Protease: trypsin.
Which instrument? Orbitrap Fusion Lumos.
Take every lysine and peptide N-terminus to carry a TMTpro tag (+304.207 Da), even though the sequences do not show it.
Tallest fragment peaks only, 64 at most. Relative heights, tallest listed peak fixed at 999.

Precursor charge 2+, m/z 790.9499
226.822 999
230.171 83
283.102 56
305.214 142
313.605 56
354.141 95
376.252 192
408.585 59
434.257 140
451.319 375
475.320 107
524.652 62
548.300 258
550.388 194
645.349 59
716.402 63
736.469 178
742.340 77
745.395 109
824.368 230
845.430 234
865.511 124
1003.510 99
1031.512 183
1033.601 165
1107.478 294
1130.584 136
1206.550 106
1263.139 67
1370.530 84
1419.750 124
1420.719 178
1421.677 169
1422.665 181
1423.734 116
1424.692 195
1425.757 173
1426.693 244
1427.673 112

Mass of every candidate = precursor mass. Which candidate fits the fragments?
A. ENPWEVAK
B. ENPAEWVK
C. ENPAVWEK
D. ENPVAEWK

B, ENPAEWVK. Count of matched b and y ions: 6 for A, 11 for B, 8 for C and 6 for D.

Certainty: high, 99%
Peak annotations:
305.214,intact tag
434.257,b1
451.319,y1
548.300,b2
550.388,y2
645.349,b3
736.469,y3
845.430,b5
865.511,y4
1003.510,a6
1031.512,b6
1033.601,y6
1130.584,b7